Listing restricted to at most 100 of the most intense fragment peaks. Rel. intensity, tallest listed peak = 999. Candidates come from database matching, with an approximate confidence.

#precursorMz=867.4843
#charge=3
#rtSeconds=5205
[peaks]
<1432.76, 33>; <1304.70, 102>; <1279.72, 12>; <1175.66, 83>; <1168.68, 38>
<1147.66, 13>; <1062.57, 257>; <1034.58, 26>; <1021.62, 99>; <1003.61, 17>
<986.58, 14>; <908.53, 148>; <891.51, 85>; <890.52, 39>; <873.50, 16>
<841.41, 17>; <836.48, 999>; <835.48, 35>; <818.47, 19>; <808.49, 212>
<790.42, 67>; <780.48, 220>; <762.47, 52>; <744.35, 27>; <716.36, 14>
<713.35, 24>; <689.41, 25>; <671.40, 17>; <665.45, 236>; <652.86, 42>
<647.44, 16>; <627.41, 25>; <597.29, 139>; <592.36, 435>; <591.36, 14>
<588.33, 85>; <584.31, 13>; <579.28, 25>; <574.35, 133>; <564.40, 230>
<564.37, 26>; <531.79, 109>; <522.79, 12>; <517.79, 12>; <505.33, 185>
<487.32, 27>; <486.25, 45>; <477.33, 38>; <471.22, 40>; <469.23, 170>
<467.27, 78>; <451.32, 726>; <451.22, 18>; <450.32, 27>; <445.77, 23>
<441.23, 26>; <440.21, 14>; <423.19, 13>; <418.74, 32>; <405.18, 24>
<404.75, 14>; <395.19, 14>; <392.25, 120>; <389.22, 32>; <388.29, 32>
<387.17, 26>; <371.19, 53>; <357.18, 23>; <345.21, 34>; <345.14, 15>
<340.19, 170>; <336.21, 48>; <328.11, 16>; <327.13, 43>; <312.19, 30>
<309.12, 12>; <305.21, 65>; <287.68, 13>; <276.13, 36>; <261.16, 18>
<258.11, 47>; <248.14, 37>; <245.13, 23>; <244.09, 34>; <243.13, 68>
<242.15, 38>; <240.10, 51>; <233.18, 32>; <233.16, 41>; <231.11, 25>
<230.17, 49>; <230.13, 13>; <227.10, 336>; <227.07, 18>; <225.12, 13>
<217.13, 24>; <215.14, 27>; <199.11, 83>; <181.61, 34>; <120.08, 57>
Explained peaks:
451.32,y1
564.40,y2
665.45,y3
780.48,y4
908.53,y5
1021.62,y6
1168.68,y7
392.25,b1
505.33,b2
592.36,b3
689.41,b4
836.48,b5
1062.57,b7
1175.66,b8
1304.70,b9
1432.76,b10
647.44,y3-H2O
762.47,y4-H2O
890.52,y5-H2O
891.51,y5-NH3
445.77,y5-H2O²⁺
1003.61,y6-H2O
1279.72,y8-NH3
487.32,b2-H2O
574.35,b3-H2O
671.40,b4-H2O
818.47,b5-H2O
477.33,a2
564.37,a3
808.49,a5
1034.58,a7
1147.66,a8
199.11,int PE-CO
215.14,int TI
217.13,int PF-CO
225.12,int EL-H2O
227.10,int PE
233.16,int FL-CO
240.10,int EQ-H2O
242.15,int LQ
243.13,int EL
244.09,int QD
245.13,int PF
248.14,int QF-CO
258.11,int EQ
261.16,int FL
276.13,int QF
327.13,int QDT-H2O
340.19,int PEL
345.14,int QDT
357.18,int LQD
371.19,int LEQ
387.17,int EQF-H2O
389.22,int QFL
405.18,int EQF
469.23,int PELE
471.22,int PFPE
584.31,int PFPEL
597.29,int PELEQ
713.35,int PFPELE
744.35,int PELEQF
120.08,immonium F
305.21,intact tag
Assignment: [+304.2071]-SISPFPELEQFLQDTIK[+304.2071]
Confidence: confident
Modified residues: a TMTpro tag on the N-terminus and a TMTpro tag on K17; Monoisotopic mass: 2599.4395 Da; Error: -3.2 ppm; Bond coverage: 15 of 16; Protein match: FAD synthase (FLAD1, Q8NFF5); Residues: 438-454; Organism: Homo sapiens; Neutral mass: 2599.431 Da

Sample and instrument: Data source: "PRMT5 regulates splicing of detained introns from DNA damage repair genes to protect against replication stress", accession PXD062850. Source organism: Homo sapiens. Experimental condition: material: Merkel cell carcinoma cells. Proteins were proteolysed with trypsin. Data were collected with HCD fragmentation on Orbitrap Eclipse.